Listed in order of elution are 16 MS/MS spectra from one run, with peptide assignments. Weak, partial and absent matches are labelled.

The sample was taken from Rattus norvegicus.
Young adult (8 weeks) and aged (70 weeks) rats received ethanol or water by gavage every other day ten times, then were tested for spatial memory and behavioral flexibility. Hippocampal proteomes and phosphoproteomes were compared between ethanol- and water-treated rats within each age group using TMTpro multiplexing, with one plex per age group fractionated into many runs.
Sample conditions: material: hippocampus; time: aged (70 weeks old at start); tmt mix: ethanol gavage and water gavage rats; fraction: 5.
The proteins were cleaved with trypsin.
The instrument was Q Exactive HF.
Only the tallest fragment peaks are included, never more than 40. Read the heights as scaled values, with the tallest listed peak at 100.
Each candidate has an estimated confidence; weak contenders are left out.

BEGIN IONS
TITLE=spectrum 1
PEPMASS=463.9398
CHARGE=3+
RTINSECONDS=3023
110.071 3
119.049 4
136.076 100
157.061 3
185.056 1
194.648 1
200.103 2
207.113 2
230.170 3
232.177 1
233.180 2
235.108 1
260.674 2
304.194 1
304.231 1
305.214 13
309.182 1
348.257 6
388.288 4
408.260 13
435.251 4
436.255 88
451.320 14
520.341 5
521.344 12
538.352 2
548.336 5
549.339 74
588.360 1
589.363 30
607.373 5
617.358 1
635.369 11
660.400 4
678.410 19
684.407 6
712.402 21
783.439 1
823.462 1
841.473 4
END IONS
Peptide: (tmtpro)-MIYASS(-h2o)K(tmtpro) 0.50; (tmtpro)-MIYAS(-h2o)SK(tmtpro) 0.40
Observed mass: 1388.798 Da
Annotation, assuming the first: imm. Y = 136.076 | internal SS(-h2o) = 157.061 | internal YA-CO = 207.113 | internal YA = 235.108 | y2^2 = 260.674 | y3^2 = 304.194 | whole tag = 305.214 | a1 = 408.260 | b1 = 436.255 | y1 = 451.320 | y2 = 520.341 | a2 = 521.344 | b2 = 549.339 | y3-H2O = 589.363 | y3 = 607.373 | y4-H2O = 660.400 | y4 = 678.410 | a3 = 684.407 | b3 = 712.402 | b4 = 783.439 | y5-H2O = 823.462 | y5 = 841.473

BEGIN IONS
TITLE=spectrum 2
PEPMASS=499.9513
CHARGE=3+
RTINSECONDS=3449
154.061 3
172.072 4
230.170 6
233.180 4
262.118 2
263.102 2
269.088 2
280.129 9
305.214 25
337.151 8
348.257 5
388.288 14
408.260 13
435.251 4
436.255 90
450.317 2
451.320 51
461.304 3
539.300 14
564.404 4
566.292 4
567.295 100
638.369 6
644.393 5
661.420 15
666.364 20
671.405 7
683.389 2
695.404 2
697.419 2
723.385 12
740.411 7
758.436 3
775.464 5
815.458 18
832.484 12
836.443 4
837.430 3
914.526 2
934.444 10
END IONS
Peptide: (tmtpro)-MMVGNN(-nh3)LK(tmtpro) 0.90
Calculated monoisotopic mass: 1496.8340 Da | Observed mass: 1496.832 Da
Annotation: internal GN = 172.072 | internal GNN(-nh3) = 269.088 | whole tag = 305.214 | a1 = 408.260 | b1 = 436.255 | y1 = 451.320 | a2 = 539.300 | y2 = 564.404 | b2 = 567.295 | a3 = 638.369 | y3-NH3 = 644.393 | y3 = 661.420 | b3 = 666.364 | b4 = 723.385 | y4-NH3 = 758.436 | y4 = 775.464 | y5-NH3 = 815.458 | y5 = 832.484 | b5 = 837.430 | y6-NH3 = 914.526 | b6 = 934.444

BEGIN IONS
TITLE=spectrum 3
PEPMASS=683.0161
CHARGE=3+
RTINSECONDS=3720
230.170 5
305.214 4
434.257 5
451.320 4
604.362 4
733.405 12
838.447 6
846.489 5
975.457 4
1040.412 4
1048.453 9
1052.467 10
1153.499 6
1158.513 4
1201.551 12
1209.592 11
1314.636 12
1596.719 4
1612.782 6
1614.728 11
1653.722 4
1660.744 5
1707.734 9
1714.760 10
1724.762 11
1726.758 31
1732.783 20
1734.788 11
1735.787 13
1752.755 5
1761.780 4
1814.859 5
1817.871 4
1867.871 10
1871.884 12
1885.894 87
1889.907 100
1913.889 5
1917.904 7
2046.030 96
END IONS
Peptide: unknown
Observed mass: 2046.026 Da

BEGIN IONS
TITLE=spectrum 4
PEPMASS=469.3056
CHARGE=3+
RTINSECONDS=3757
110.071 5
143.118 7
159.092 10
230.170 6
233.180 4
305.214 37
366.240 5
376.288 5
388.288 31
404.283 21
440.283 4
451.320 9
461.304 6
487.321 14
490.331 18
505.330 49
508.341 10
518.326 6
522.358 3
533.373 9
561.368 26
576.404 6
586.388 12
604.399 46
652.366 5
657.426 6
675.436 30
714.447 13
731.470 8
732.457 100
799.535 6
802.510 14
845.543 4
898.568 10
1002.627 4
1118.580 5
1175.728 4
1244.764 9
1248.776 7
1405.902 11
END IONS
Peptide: unidentified
Observed mass: 1404.895 Da

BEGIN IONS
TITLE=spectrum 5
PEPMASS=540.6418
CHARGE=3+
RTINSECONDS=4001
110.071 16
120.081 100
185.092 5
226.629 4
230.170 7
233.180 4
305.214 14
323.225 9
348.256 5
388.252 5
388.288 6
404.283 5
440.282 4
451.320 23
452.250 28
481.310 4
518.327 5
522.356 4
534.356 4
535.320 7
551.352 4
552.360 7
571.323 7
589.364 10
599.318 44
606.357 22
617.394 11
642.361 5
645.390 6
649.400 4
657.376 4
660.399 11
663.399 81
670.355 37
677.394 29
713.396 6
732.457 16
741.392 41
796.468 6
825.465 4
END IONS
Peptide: (tmtpro)-M(ox)FAAFPT(-h2o)TK(tmtpro) 0.70; (tmtpro)-M(ox)FAAFPTT(-h2o)K(tmtpro) 0.15
Observed mass: 1618.904 Da
Annotation, assuming the first: imm. F = 120.081 | internal T(-h2o)T = 185.092 | whole tag = 305.214 | y1 = 451.320 | b1 = 452.250 | y2-H2O = 534.356 | b2-CH4SO = 535.320 | a2 = 571.323 | b2 = 599.318 | b3-CH4SO = 606.357 | y3-H2O = 617.394 | a3 = 642.361 | b3 = 670.355 | b4-CH4SO = 677.394 | a4 = 713.396 | y4 = 732.457 | b4 = 741.392

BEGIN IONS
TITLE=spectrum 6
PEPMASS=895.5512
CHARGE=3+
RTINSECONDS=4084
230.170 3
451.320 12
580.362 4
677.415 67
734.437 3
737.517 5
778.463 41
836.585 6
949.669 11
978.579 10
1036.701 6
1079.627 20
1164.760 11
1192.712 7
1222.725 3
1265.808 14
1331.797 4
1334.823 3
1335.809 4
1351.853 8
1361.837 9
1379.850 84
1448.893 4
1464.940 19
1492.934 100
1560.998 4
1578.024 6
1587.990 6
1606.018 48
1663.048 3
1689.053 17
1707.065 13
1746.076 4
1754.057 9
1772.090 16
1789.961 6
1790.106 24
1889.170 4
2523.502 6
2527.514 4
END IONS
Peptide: (tmtpro)-K(tmtpro)VISQTNLITTVTPEK(tmtpro) 0.99
Calculated monoisotopic mass: 2683.6306 Da | Observed mass: 2683.632 Da | Specificity: one end was not made by the enzyme
Annotation: y1 = 451.320 | y2 = 580.362 | y3 = 677.415 | b1 = 737.517 | y4 = 778.463 | b2 = 836.585 | b3 = 949.669 | y6 = 978.579 | b4 = 1036.701 | y7 = 1079.627 | b5 = 1164.760 | y8 = 1192.712 | b6 = 1265.808 | a7 = 1351.853 | b7-H2O = 1361.837 | b7 = 1379.850 | a8 = 1464.940 | b8 = 1492.934 | a9 = 1578.024 | b9 = 1606.018 | b10-H2O = 1689.053 | b10 = 1707.065 | b11-H2O = 1790.106 | b12-H2O = 1889.170

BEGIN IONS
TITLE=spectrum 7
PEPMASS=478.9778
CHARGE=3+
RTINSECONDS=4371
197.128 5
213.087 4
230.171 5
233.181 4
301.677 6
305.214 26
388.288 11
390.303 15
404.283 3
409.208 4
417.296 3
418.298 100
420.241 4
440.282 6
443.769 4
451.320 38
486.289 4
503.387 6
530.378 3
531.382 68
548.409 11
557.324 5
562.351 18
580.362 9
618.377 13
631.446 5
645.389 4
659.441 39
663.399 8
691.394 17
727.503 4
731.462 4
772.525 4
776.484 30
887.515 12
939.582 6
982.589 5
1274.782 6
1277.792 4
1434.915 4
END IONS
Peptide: (tmtpro)-LLQLT(-h2o)EK(tmtpro) 0.85; other 0.15
Calculated monoisotopic mass: 1433.9103 Da | Protein: Spectrin beta chain (Sptbn1, A6JQC5) | Species: Rattus norvegicus | Observed mass: 1433.912 Da
Annotation: internal LT(-h2o) = 197.128 | internal T(-h2o)E = 213.087 | whole tag = 305.214 | a1 = 390.303 | b1 = 418.298 | y5-H2O^2 = 443.769 | y1 = 451.320 | a2 = 503.387 | b2 = 531.382 | y2-H2O = 562.351 | y2 = 580.362 | a3 = 631.446 | y3-H2O = 645.389 | b3 = 659.441 | y3 = 663.399 | b4 = 772.525 | y4 = 776.484 | y5-NH3 = 887.515 | parent = 1434.915

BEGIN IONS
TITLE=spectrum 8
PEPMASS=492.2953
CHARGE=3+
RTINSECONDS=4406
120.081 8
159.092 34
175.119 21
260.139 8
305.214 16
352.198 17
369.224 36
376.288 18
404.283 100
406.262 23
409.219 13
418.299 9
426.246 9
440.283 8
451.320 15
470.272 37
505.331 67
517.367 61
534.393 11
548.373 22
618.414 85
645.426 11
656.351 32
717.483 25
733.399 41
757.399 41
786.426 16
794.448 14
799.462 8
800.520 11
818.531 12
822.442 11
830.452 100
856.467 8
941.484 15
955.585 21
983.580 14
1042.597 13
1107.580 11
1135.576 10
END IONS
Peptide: (tmtpro)-VLQPGT(-h2o)ALFSR 0.85; other 0.15
Calculated monoisotopic mass: 1473.8628 Da | Observed mass: 1473.864 Da
Annotation: imm. F = 120.081 | y1 = 175.119 | whole tag = 305.214 | a1 = 376.288 | b1 = 404.283 | y3 = 409.219 | b2 = 517.367 | b3 = 645.426 | y7 = 733.399 | y8 = 830.452 | y9-NH3 = 941.484
Likely also present: (tmtpro)-TVLVTWTPPR/3 at m/z 491.96, with y3 = 369.224 | y4 = 470.272 | b2 = 505.331 | b3 = 618.414 | y5 = 656.351 | b4 = 717.483 | y6 = 757.399 | b5 = 818.531 | y7 = 856.467

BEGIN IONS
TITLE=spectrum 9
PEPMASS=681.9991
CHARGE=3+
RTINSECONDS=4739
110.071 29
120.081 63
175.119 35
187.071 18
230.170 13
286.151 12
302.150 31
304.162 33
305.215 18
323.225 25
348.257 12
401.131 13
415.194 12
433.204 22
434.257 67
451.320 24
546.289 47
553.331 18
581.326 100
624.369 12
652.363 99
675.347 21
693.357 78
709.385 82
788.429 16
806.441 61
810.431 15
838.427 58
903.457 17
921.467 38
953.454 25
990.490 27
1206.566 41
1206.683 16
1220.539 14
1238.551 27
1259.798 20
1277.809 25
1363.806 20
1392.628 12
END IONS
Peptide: (tmtpro)-EFAGEDTS(-h2o)DLFLEER 0.50; (tmtpro)-EFAGEDTSD(-h2o)LFLEER 0.30; (tmtpro)-EFAGEDT(-h2o)SDLFLEER 0.05
Observed mass: 2042.975 Da
Annotation, assuming the first: imm. F = 120.081 | y1 = 175.119 | internal GE = 187.071 | y2-H2O = 286.151 | y2 = 304.162 | whole tag = 305.215 | internal DTS(-h2o)D = 401.131 | y3-H2O = 415.194 | y3 = 433.204 | b1 = 434.257 | y4 = 546.289 | a2 = 553.331 | b2 = 581.326 | a3 = 624.369 | b3 = 652.363 | y5-H2O = 675.347 | y5 = 693.357 | b4 = 709.385 | y6-H2O = 788.429 | y6 = 806.441 | a5 = 810.431 | b5 = 838.427 | y7-H2O = 903.457 | y7 = 921.467 | b6 = 953.454 | y8 = 990.490 | y10 = 1206.566 | b9-H2O = 1220.539 | b9 = 1238.551 | y12 = 1392.628

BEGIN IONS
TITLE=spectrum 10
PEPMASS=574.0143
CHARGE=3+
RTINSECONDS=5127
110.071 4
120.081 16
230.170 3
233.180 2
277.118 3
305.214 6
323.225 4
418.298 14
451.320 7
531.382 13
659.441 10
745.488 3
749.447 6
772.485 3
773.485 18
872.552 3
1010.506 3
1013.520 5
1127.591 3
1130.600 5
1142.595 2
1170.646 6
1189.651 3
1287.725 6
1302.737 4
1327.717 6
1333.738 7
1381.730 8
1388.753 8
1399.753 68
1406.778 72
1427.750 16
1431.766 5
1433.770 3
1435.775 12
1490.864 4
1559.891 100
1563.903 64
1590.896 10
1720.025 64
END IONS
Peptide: (tmtpro)-LIQNVFEVK(tmtpro), carrying a sodium ion in place of a proton (+21.982 Da) at an undetermined site 0.90
Protein: Exocyst complex component 5 (Exoc5, P97878) | Species: Rattus norvegicus | Observed mass: 1719.021 Da
Annotation: imm. F = 120.081 | whole tag = 305.214 | b1 = 418.298 | y1 = 451.320 | b2 = 531.382 | b3 = 659.441 | a4 = 745.488 | b4 = 773.485 | b5 = 872.552 | b7 = 1170.646 | y7 = 1189.651 | y8 = 1302.737 | parent = 1720.025

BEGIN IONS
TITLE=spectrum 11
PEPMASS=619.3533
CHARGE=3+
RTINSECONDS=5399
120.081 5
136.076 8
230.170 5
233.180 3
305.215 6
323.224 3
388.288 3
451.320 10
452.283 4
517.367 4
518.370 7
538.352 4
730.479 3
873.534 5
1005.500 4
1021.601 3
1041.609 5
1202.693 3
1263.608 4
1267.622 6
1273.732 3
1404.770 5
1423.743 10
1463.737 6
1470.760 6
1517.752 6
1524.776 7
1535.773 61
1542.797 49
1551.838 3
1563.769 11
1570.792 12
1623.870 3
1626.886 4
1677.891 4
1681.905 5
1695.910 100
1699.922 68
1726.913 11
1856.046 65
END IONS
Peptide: (tmtpro)-FMASIEVITSK(tmtpro) plus a sodium ion in place of a proton (+21.982 Da), site not determined 0.40; other 0.60
Observed mass: 1855.038 Da
Annotation: imm. F = 120.081 | whole tag = 305.215 | y1 = 451.320 | b1 = 452.283 | y2 = 538.352 | b6 = 1005.500 | y8 = 1202.693 | y9 = 1273.732 | y10 = 1404.770 | parent = 1856.046

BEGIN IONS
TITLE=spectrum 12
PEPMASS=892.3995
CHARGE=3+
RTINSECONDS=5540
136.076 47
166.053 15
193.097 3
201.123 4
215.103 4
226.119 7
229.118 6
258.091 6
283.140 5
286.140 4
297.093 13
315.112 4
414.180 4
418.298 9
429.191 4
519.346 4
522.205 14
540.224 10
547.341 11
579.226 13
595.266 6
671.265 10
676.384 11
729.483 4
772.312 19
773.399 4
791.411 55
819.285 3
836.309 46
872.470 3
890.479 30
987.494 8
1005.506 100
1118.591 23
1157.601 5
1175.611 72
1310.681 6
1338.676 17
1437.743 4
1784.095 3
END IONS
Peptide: (tmtpro)-LEEDVDLGYVEDGTPC(cam)GPQMM(ox) 0.98
Calculated monoisotopic mass: 2674.1773 Da | Observed mass: 2674.177 Da | Specificity: one end was not made by the enzyme
Annotation: imm. Y = 136.076 | y1 = 166.053 | internal DL-CO = 201.123 | internal DV = 215.103 | internal PQ = 226.119 | internal DL = 229.118 | internal PC(cam) = 258.091 | internal GPQ = 283.140 | internal DLG = 286.140 | y2 = 297.093 | internal PC(cam)G = 315.112 | internal GPQM = 414.180 | b1 = 418.298 | a2 = 519.346 | y4 = 522.205 | internal PC(cam)GPQ = 540.224 | b2 = 547.341 | y5 = 579.226 | internal PC(cam)GPQM = 671.265 | b3 = 676.384 | y7-CH4SO = 772.312 | b4-H2O = 773.399 | b4 = 791.411 | y7-NH3 = 819.285 | y7 = 836.309 | b5-H2O = 872.470 | b5 = 890.479 | b6-H2O = 987.494 | b6 = 1005.506 | b7 = 1118.591 | b8-H2O = 1157.601 | b8 = 1175.611 | a9 = 1310.681 | b9 = 1338.676 | b10 = 1437.743

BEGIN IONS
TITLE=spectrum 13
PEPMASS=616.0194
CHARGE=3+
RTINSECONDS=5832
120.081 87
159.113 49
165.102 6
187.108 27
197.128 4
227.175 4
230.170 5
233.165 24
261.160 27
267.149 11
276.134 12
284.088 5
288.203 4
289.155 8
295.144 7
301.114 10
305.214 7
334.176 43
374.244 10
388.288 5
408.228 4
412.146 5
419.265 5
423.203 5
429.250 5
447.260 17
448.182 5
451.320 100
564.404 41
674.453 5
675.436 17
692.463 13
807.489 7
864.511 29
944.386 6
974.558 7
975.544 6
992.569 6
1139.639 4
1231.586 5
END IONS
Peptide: SVFIIFFQGDQLK(tmtpro) 0.99
Calculated monoisotopic mass: 1845.0361 Da | Protein: V-type proton ATPase 116 kDa subunit a 1 (Atp6v0a1, P25286) | Species: Rattus norvegicus | Observed mass: 1845.036 Da
Annotation: imm. F = 120.081 | a2 = 159.113 | b2 = 187.108 | internal II = 227.175 | internal FI-CO = 233.165 | internal FI = 261.160 | internal FF-CO = 267.149 | internal FQ = 276.134 | internal FF = 295.144 | internal QGD = 301.114 | whole tag = 305.214 | b3 = 334.176 | internal FII = 374.244 | internal IFF = 408.228 | a4 = 419.265 | internal FFQ = 423.203 | b4-H2O = 429.250 | b4 = 447.260 | internal FQGD = 448.182 | y1 = 451.320 | y2 = 564.404 | y3-H2O = 674.453 | y3-NH3 = 675.436 | y3 = 692.463 | y4 = 807.489 | y5 = 864.511 | y6-H2O = 974.558 | y6-NH3 = 975.544 | y6 = 992.569 | y7 = 1139.639

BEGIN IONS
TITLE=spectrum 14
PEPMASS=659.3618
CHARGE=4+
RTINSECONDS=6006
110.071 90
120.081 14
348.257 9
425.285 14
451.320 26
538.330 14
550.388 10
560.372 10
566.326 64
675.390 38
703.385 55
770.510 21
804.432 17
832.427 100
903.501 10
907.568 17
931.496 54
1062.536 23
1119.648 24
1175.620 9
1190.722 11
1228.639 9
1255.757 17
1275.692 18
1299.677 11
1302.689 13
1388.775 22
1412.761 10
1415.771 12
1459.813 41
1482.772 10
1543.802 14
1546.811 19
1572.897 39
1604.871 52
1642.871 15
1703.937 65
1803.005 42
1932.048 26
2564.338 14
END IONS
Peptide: (tmtpro)-NFHEVMLALTVLETC(cam)VK(tmtpro) plus a sodium ion in place of a proton (+21.982 Da), site not determined 0.90
Protein: Target of myb1 homolog (Chicken), isoform CRA_a (Tom1, A6JY95) | Species: Rattus norvegicus | Observed mass: 2633.418 Da
Annotation: imm. H = 110.071 | imm. F = 120.081 | y1 = 451.320 | a2 = 538.330 | y2 = 550.388 | b2 = 566.326 | a3 = 675.390 | b3 = 703.385 | a4 = 804.432 | b4 = 832.427 | a5 = 903.501 | b5 = 931.496 | b6 = 1062.536 | b7 = 1175.620 | b8-H2O = 1228.639 | y8 = 1275.692 | y9 = 1388.775 | y10 = 1459.813 | y11 = 1572.897 | y12 = 1703.937 | y13 = 1803.005 | y14 = 1932.048

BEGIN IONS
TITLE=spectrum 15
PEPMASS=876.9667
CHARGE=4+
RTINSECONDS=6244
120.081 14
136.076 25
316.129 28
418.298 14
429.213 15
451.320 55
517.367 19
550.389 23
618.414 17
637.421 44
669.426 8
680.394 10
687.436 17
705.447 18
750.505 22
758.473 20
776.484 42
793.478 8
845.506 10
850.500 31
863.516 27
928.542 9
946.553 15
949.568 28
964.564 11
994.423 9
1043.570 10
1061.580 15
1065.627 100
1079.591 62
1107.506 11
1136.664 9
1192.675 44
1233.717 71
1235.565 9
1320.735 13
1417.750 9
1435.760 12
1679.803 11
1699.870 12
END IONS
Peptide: (tmtpro)-IVTSASTDLQDYTYYFVPAPW(diox)LSVK(tmtpro) 0.90
Calculated monoisotopic mass: 3503.8361 Da | Protein: AP-2 complex subunit alpha-2 (Ap2a2, P18484) | Species: Rattus norvegicus | Observed mass: 3503.838 Da
Annotation: imm. F = 120.081 | imm. Y = 136.076 | internal PW(diox) = 316.129 | b1 = 418.298 | internal PW(diox)L = 429.213 | y1 = 451.320 | b2 = 517.367 | y2 = 550.389 | b3 = 618.414 | y3 = 637.421 | b4-H2O = 687.436 | b4 = 705.447 | y4 = 750.505 | b5-H2O = 758.473 | b5 = 776.484 | b6-H2O = 845.506 | b6 = 863.516 | b7-H2O = 946.553 | b7 = 964.564 | b8-H2O = 1061.580 | y6 = 1065.627 | b8 = 1079.591 | y7 = 1136.664 | b9 = 1192.675 | y8 = 1233.717 | b10 = 1320.735 | b11-H2O = 1417.750 | b11 = 1435.760 | b13 = 1699.870

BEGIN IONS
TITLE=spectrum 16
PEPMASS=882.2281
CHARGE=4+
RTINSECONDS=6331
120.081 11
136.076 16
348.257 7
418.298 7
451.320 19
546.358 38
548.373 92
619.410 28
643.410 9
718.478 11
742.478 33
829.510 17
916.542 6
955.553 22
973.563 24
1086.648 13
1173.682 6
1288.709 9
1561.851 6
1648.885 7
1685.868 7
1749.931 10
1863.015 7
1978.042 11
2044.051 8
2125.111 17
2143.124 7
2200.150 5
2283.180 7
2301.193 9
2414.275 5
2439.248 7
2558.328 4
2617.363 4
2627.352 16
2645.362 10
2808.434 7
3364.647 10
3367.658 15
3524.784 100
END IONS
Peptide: no peptide assigned
Observed mass: 3524.883 Da